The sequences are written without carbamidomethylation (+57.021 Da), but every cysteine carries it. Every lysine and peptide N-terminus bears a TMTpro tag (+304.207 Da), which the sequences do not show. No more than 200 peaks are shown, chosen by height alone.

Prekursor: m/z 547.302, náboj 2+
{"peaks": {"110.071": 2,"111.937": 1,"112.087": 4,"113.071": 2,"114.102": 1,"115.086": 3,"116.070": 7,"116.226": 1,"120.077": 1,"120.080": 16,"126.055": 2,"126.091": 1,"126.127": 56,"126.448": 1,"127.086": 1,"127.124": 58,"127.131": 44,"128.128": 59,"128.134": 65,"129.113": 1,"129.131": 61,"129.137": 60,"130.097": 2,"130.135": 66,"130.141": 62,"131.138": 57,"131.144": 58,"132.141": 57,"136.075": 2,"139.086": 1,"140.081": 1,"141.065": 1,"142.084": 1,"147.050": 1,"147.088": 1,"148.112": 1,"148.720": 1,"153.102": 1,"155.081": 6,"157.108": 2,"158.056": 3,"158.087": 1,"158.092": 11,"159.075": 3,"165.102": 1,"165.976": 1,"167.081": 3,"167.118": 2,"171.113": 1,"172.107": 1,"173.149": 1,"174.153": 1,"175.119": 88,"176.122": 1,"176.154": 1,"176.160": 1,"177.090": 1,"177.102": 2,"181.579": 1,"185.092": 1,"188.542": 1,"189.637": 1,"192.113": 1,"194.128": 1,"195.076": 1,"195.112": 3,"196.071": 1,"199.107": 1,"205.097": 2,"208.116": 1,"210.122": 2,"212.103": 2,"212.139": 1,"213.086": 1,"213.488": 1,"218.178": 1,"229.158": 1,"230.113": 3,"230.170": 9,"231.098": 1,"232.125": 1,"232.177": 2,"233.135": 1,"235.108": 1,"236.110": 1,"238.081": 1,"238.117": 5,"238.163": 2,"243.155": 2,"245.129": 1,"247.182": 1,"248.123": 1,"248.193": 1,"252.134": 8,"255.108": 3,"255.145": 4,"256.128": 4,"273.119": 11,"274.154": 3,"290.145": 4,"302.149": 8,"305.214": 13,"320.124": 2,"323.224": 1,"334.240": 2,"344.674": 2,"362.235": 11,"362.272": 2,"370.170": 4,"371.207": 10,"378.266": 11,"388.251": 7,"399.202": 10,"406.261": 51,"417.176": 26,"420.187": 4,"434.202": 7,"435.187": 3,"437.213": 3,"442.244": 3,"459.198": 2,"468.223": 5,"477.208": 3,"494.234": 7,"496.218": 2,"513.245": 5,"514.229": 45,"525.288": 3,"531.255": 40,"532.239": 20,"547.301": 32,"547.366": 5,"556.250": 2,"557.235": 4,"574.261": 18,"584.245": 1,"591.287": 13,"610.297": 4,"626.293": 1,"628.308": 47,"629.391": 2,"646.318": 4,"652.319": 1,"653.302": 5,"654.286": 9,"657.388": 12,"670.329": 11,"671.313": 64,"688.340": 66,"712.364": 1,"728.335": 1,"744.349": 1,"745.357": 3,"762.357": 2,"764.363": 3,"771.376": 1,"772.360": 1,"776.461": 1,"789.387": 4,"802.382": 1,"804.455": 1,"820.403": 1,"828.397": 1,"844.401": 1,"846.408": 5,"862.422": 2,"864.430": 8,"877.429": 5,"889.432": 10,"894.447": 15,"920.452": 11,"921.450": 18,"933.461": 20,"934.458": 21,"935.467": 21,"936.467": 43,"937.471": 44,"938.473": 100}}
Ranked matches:
1) TPPGFDR (0.99)
Protein match: Dolichyl-diphosphooligosaccharide--protein glycosyltransferase subunit STT3B (Stt3b, Q3TDQ1) | Residues: 731-737 | Order taken from the database: none
Peak identities:
112.09 immonium R-NH3
120.08 immonium F
126.13 reporter
127.12 reporter
127.13 reporter
128.13 reporter
128.13 reporter
129.11 immonium R
129.13 reporter
129.14 reporter
130.14 reporter
130.14 reporter
131.14 reporter
131.14 reporter
132.14 reporter
157.11 y1-H2O
158.09 y1-NH3
175.12 y1
176.12 y1 isotope
252.13 PPG internal
273.12 y2-NH3
290.15 y2
302.15 PGF internal
305.21 intact tag
320.12 GFD internal
344.67 y6 2+
378.27 a1
399.20 PPGF internal
406.26 b1
417.18 PGFD internal
420.19 y3-NH3
437.21 y3
477.21 y4-NH3
494.23 y4
514.23 PPGFD internal
547.30 prec 2+
574.26 y5-NH3
591.29 y5
629.39 a4
657.39 b4
670.33 y6-H2O
671.31 y6-NH3
688.34 y6
776.46 a5
804.46 b5

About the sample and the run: Origin (species): Mus musculus. Peptides were produced with trypsin as the protease. The mass spectrometer was Orbitrap Fusion Lumos.